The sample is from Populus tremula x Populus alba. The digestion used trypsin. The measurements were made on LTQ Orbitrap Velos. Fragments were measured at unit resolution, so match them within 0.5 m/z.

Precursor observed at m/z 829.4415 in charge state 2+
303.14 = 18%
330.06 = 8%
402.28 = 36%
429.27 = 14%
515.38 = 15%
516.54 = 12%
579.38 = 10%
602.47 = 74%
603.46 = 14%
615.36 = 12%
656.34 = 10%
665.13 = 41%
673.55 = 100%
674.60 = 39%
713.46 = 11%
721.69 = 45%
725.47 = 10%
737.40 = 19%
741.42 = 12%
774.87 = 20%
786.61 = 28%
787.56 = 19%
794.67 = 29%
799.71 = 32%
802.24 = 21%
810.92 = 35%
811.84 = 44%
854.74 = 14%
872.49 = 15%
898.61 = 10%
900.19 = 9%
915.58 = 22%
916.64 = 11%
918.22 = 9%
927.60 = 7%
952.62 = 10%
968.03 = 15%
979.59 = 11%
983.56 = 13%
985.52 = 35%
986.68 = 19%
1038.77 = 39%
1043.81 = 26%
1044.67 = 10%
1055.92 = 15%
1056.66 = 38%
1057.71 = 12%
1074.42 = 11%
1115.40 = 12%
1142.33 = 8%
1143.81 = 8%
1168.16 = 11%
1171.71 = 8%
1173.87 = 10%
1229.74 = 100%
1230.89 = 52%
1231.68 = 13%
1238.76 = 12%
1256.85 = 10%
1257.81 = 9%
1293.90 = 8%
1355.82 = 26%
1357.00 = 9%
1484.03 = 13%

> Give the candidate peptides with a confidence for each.
TDLVGEQEIASLVQR
ID confidence: almost certain, 99%

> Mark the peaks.
303.14: y2+; 402.28: y3+; 515.38: y4+; 602.47: y5+; 673.55: y6+; 786.61: y7+; 915.58: y8+; 1043.81: y9+; 1229.74: y11+; 665.13: y12++; 721.69: y13++; 429.27: b4+; 615.36: b6+; 872.49: b8+; 985.52: b9+; 1056.66: b10+; 1143.81: b11+; 1256.85: b12+; 1355.82: b13+; 898.61: y8-NH3+; 725.47: b7-H2O+; 1238.76: b12-H2O+; 603.46: y5+ iso1; 674.60: y6+ iso1; 916.64: y8+ iso1; 986.68: b9+ iso1; 1044.67: y9+ iso1; 1057.71: b10+ iso1; 1230.89: y11+ iso1; 1257.81: b12+ iso1; 1357.00: b13+ iso1

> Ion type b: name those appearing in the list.
b4, b6, b8, b9, b10, b11, b12 and b13.

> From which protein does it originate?
Uncharacterized protein (POPTR_003G030100v4, A0ACC0T791, Populus trichocarpa), residues 248 to 262 (shared; other genes: 4).

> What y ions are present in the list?
y2, y3, y4, y5, y6, y7, y8, y9, y11, y12 and y13.

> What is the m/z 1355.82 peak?
m/z 1355.82 represents b13+, namely the first 13 residues (TDLVGEQEIASLV), charge 1+.